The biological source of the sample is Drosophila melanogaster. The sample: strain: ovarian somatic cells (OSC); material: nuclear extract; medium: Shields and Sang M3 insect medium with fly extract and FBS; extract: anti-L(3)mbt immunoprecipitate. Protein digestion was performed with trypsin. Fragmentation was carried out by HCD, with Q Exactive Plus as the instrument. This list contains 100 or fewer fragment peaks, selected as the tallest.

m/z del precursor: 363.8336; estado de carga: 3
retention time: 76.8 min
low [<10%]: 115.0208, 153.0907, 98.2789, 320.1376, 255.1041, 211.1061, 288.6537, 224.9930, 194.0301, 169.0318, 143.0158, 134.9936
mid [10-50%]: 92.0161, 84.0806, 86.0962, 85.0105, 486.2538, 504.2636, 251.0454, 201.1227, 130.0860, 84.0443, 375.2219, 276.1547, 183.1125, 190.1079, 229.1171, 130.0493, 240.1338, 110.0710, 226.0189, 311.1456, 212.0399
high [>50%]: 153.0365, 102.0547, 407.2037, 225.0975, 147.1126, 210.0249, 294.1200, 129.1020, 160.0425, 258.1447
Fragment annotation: none made
Plausible peptides:
#1 TSM(ox)TTTTSSR with an M+1 precursor [possible]
#2 TVEEEEPEK [unlikely]